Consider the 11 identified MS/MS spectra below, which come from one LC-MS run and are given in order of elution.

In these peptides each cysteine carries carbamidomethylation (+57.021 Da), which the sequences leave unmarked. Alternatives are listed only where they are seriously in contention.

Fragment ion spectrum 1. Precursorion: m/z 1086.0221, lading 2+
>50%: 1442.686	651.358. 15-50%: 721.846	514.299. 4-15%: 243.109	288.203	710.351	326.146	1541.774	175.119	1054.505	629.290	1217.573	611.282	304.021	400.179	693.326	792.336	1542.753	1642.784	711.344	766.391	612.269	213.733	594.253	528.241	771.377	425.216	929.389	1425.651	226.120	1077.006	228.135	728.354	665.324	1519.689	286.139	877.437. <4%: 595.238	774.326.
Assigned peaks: 175.119 -> y1 | 288.203 -> y2 | 514.299 -> y4 | 651.358 -> y5 | 766.391 -> y6 | 1054.505 -> y8 | 1217.573 -> y9 | 1442.686 -> y11 | 721.846 -> y11++ | 771.377 -> y12++ | 1642.784 -> y13 | 286.139 -> b3 | 400.179 -> b4 | 528.241 -> b5 | 629.290 -> b6 | 728.354 -> b7 | 1519.689 -> b13 | 1425.651 -> y11-NH3 | 611.282 -> b6-H2O | 612.269 -> b6-NH3 | 710.351 -> b7-H2O | 1077.006 -> precursor-NH3++ | 226.120 -> int(PQ) | 228.135 -> int(IN) | 243.109 -> int(NQ) | 792.336 -> int(PQYCKD)
Rank 1: GDINQTVPQYCKDHPELR via the M+1 peak (confident)

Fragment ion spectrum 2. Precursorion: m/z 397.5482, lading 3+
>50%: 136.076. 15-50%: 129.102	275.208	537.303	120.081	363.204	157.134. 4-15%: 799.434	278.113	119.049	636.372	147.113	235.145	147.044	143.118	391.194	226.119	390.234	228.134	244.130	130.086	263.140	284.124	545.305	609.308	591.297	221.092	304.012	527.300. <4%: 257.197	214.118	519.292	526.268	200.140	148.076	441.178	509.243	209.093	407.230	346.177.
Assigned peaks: 147.113 -> y1 | 275.208 -> y2 | 390.234 -> y3 | 537.303 -> y4 | 636.372 -> y5 | 799.434 -> y6 | 221.092 -> b2 | 278.113 -> b3 | 391.194 -> b4 | 129.102 -> y1-H2O | 130.086 -> y1-NH3 | 257.197 -> y2-H2O | 519.292 -> y4-H2O | 363.204 -> a4 | 228.134 -> int(GGI) | 235.145 -> int(YV-CO) | 244.130 -> int(DK) | 263.140 -> int(YV) | 120.081 -> imm(F) | 136.076 -> imm(Y)
Rank 1: YGGIYVFDKK via the M+1 peak (confident)

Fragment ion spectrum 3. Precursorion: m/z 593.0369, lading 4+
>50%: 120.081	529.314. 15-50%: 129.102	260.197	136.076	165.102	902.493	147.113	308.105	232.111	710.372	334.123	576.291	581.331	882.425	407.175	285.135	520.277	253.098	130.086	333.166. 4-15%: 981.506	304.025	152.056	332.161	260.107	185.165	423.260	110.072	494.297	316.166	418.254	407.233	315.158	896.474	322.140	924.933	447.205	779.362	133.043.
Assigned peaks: 147.113 -> y1 | 260.197 -> y2 | 423.260 -> y3 | 494.297 -> y4 | 581.331 -> y5 | 710.372 -> y6 | 896.474 -> y8 | 779.362 -> y13++ | 924.933 -> y15++ | 308.105 -> b2 | 407.175 -> b3 | 129.102 -> y1-H2O | 130.086 -> y1-NH3 | 232.111 -> int(CV-CO) | 260.107 -> int(CV) | 322.140 -> int(SAY) | 520.277 -> int(IYKD) | 120.081 -> imm(F) | 133.043 -> imm(C(cam)) | 136.076 -> imm(Y)
Rank 1: FCVIYKDEKCESVESAYLK via the M+1 peak (confident)

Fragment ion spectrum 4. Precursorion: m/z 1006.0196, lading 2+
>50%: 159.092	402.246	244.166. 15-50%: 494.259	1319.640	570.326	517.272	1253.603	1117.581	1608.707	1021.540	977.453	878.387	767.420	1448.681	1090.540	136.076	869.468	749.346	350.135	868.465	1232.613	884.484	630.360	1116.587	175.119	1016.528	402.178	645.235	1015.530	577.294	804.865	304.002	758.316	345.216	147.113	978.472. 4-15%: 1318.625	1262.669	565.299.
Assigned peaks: 147.113 -> y1 | 244.166 -> y2 | 345.216 -> y3 | 570.326 -> y5 | 884.484 -> y8 | 1021.540 -> y9 | 350.135 -> b3 | 136.076 -> imm(Y)
Rank 1: EGYIDGIQLHSLNPQTPK via the M+1 peak (fairly confident)

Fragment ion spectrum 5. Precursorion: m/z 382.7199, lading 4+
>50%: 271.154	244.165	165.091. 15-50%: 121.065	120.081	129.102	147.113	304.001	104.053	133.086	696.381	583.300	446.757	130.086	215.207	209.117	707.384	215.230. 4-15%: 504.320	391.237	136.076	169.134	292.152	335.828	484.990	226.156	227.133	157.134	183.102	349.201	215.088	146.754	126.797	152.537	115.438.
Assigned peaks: 147.113 -> y1 | 244.165 -> y2 | 391.237 -> y3 | 504.320 -> y4 | 583.300 -> b5 | 292.152 -> b5++ | 696.381 -> b6 | 446.757 -> b8++ | 129.102 -> y1-H2O | 130.086 -> y1-NH3 | 226.156 -> y2-H2O | 104.053 -> imm(M) | 120.081 -> imm(F) | 136.076 -> imm(Y)
Rank 1: GKYPHIPVMLFPK via the M+1 peak (confident)

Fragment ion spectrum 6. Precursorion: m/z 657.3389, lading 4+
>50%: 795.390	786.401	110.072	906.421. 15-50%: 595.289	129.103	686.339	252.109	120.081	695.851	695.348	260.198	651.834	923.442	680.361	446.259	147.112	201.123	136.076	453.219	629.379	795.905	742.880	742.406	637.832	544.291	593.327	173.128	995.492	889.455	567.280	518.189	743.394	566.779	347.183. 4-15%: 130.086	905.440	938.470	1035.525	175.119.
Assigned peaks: 147.112 -> y1 | 260.198 -> y2 | 446.259 -> y4 | 593.327 -> y5 | 680.361 -> y6 | 795.390 -> y7 | 923.442 -> y8 | 544.291 -> y15+++ | 252.109 -> b2 | 567.280 -> b5 | 995.492 -> b9 | 566.779 -> b10++ | 595.289 -> b11++ | 651.834 -> b12++ | 695.348 -> b13++ | 129.103 -> y1-H2O | 130.086 -> y1-NH3 | 905.440 -> y8-H2O | 906.421 -> y8-NH3 | 453.219 -> y8-H2O++ | 347.183 -> b3-H2O | 686.339 -> b13-H2O++ | 742.880 -> b14-H2O++ | 786.401 -> b15-H2O++ | 173.128 -> int(IS-CO) | 201.123 -> int(IS) | 110.072 -> imm(H) | 120.081 -> imm(F) | 695.851 -> b13++ M+1
Rank 1: HNLTTSQNVHGISLSIQN(+0.98)SFGELK via the M+1 peak (fairly confident)

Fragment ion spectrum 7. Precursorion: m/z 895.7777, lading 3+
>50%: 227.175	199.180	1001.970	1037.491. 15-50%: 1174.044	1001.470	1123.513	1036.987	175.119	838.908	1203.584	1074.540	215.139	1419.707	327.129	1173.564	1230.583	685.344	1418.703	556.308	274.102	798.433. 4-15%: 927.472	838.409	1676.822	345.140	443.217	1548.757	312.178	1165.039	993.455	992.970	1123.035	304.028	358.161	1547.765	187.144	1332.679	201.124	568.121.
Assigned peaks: 175.119 -> y1 | 312.178 -> y2 | 443.217 -> y3 | 556.308 -> y4 | 685.344 -> y5 | 798.433 -> y6 | 927.472 -> y7 | 1074.540 -> y8 | 1203.584 -> y9 | 1418.703 -> y11 | 1547.765 -> y12 | 838.409 -> y14++ | 1001.470 -> y17++ | 1036.987 -> y18++ | 227.175 -> b2 | 199.180 -> a2 | 187.144 -> int(IT-CO) | 215.139 -> int(IT) | 274.102 -> int(TGD) | 327.129 -> int(PNN(+0.98)) | 345.140 -> int(TGDA) | 838.908 -> y14++ M+1 | 1001.970 -> y17++ M+1 | 1037.491 -> y18++ M+1 | 1419.707 -> y11 M+1 | 1548.757 -> y12 M+1
Rank 1: LLITGDAPNN(+0.98)GAESKEFEIELMHR (fairly confident); or LLITGDAPN(+0.98)NGAESKEFEIELMHR (doubtful)
The peaks do not settle the modification site.

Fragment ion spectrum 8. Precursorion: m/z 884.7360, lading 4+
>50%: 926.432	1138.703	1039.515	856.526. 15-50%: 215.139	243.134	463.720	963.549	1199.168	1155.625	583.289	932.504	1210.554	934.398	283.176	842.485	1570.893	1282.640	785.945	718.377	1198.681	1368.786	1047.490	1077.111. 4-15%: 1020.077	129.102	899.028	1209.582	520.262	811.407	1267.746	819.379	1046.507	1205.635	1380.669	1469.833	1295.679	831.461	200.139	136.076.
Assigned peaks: 856.526 -> y8 | 1138.703 -> y11 | 1267.746 -> y12 | 1368.786 -> y13 | 1469.833 -> y14 | 1570.893 -> y15 | 785.945 -> y15++ | 842.485 -> y16++ | 899.028 -> y17++ | 963.549 -> y18++ | 1077.111 -> y20++ | 1198.681 -> y23++ | 583.289 -> b5 | 811.407 -> b7 | 926.432 -> b8 | 463.720 -> b8++ | 1039.515 -> b9 | 520.262 -> b9++ | 1282.640 -> b12 | 215.139 -> int(LT) | 243.134 -> int(IE) | 283.176 -> int(PGK)
Rank 1: RPTNNIDDIVSGVNIELLTTTEPGKPAVISITR via the M+2 peak (confident)

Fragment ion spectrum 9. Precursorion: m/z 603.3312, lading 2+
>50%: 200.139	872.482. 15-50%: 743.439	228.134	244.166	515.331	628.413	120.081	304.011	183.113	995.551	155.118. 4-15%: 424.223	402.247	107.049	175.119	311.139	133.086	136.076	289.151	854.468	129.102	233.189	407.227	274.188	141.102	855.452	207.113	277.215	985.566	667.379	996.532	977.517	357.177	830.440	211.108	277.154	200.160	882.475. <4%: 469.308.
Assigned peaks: 244.166 -> y2 | 407.227 -> y3 | 667.379 -> y5 | 830.440 -> y6 | 977.517 -> y7 | 228.134 -> b2 | 129.102 -> y1-H2O | 211.108 -> b2-NH3 | 200.139 -> a2 | 424.223 -> int(LFY) | 120.081 -> imm(F) | 136.076 -> imm(Y)
Rank 1: NLFYLFYPK via the M+1 peak (fairly confident)

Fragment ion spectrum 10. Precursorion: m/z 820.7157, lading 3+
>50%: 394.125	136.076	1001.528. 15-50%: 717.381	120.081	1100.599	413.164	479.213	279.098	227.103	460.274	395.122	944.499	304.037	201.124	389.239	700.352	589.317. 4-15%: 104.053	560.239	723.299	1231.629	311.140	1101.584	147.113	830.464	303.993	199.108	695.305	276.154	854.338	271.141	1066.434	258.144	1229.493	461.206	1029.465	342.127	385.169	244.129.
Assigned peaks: 147.113 -> y1 | 276.154 -> y2 | 389.239 -> y3 | 460.274 -> y4 | 589.317 -> y5 | 717.381 -> y6 | 830.464 -> y7 | 944.499 -> y8 | 1001.528 -> y9 | 1100.599 -> y10 | 1231.629 -> y11 | 279.098 -> b2 | 394.125 -> b3 | 1066.434 -> b9 | 1229.493 -> b10 | 258.144 -> y2-H2O | 700.352 -> y6-NH3 | 199.108 -> int(PE-CO) | 227.103 -> int(PE) | 271.141 -> int(VGN) | 311.140 -> int(FY) | 342.127 -> int(PEN(+0.98)) | 413.164 -> int(PEN(+0.98)A) | 560.239 -> int(PEN(+0.98)AF) | 723.299 -> int(PEN(+0.98)AFY) | 104.053 -> imm(M) | 120.081 -> imm(F) | 136.076 -> imm(Y)
Rank 1: YDDIPEN(+0.98)AFYMVGNIQEALEK (fairly confident)

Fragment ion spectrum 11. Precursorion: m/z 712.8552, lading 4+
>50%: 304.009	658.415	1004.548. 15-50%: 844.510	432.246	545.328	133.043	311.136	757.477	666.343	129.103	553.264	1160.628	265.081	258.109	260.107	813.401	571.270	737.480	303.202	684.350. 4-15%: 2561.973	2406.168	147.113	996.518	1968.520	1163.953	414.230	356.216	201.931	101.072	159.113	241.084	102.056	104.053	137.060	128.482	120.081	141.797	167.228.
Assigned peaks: 147.113 -> y1 | 303.202 -> y3 | 432.246 -> y4 | 545.328 -> y5 | 658.415 -> y6 | 757.477 -> y7 | 844.510 -> y8 | 1004.548 -> y9 | 1160.628 -> y11 | 571.270 -> b5 | 684.350 -> b6 | 813.401 -> b7 | 129.103 -> y1-H2O | 414.230 -> y4-H2O | 311.136 -> b3-H2O | 553.264 -> b5-H2O | 666.343 -> b6-H2O | 102.056 -> a1 | 258.109 -> int(QE) | 260.107 -> int(MQ) | 356.216 -> int(ELL) | 101.072 -> imm(Q) | 104.053 -> imm(M) | 133.043 -> imm(C(cam))
Rank 1: EAQELLECALAMQEAGVCSVLIEGVK via the M+1 peak (fairly confident)

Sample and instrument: The sample was obtained from Helicobacter cinaedi CCUG 18818 = ATCC BAA-847. Proteome of Helicobacter cinaedi strain BAA-847 was profiled under standard culture conditions and after 24 h infection of M1-type macrophages derived from donor blood, to find proteins linked to pathogenicity and foam cell formation. Recorded for this sample: strain: ATCC BAA-847. Protease: trypsin. Data acquired on Q Exactive HF.